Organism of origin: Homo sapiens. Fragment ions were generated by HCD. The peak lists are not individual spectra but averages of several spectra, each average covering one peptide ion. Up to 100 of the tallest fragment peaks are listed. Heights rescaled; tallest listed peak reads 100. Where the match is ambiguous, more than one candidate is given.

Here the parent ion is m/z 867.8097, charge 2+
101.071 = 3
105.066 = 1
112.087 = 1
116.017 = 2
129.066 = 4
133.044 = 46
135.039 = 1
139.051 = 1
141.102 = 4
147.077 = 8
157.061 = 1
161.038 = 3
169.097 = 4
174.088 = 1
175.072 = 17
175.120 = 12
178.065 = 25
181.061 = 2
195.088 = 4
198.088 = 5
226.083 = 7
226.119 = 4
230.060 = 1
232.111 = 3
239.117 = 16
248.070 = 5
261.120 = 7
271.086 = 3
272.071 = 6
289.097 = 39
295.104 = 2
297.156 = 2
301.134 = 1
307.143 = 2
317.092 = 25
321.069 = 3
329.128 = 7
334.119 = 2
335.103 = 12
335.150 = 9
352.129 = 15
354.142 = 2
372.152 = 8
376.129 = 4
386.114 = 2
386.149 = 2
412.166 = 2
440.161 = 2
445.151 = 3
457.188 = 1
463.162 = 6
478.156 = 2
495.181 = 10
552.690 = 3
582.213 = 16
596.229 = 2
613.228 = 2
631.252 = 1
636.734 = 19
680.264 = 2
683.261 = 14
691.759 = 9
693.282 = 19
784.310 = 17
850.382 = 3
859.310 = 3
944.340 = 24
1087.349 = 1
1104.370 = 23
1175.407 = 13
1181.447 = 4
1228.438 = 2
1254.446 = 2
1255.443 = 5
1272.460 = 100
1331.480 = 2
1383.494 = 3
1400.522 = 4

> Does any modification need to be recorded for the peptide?
Yes, the peptide has carbamidomethylation on C3, carbamidomethylation on C7, carbamidomethylation on C8, carbamidomethylation on C12 and carbamidomethylation on C13.

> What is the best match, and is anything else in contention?
  SSC[+57.0215]QPAC[+57.0215]C[+57.0215]TTSC[+57.0215]C[+57.0215]R: 99%

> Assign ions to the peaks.
| m/z | ion |
|---|---|
| 175.120 | y_1 |
| 335.150 | y_2 |
| 495.181 | y_3 |
| 582.213 | y_4 |
| 683.261 | y_5 |
| 784.310 | y_6 |
| 944.340 | y_7 |
| 1104.370 | y_8 |
| 552.690 | y_8++ |
| 1175.407 | y_9 |
| 1272.460 | y_10 |
| 636.734 | y_10++ |
| 175.072 | b_2 |
| 335.103 | b_3 |
| 463.162 | b_4 |
| 631.252 | b_6 |
| 478.156 | y_3-NH3 |
| 1087.349 | y_8-NH3 |
| 1254.446 | y_10-H2O |
| 1255.443 | y_10-NH3 |
| 691.759 | y_11-H2O++ |
| 157.061 | b_2-H2O |
| 317.092 | b_3-H2O |
| 445.151 | b_4-H2O |
| 147.077 | a_2 |
| 141.102 | int. PA-CO |
| 169.097 | int. PA |
| 226.119 | int. QP |
| 230.060 | int. SC[+57.0215]-H2O |
| 248.070 | int. SC[+57.0215] |
| 289.097 | int. C[+57.0215]Q |
| 297.156 | int. QPA |
| 321.069 | int. C[+57.0215]C[+57.0215] |
| 329.128 | int. PAC[+57.0215] |
| 376.129 | int. SC[+57.0215]Q |
| 386.149 | int. C[+57.0215]QP |
| 457.188 | int. C[+57.0215]QPA |
| 101.071 | Imm-Q |
| 112.087 | Imm-R-NH3 |
| 133.044 | Imm-C(cam) |

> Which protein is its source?
Keratin-associated protein 10-8 (KRTAP10-8, P60410), residues 191 to 204 (other genes whose proteins hold it: 5).

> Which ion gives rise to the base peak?
The annotation at m/z 1272.460 is y_10, which stands for the last 10 residues (PACCTTSCCR), charge 1+.

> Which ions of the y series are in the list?
y1, y2, y3, y4, y5, y6, y7, y8, y9 and y10.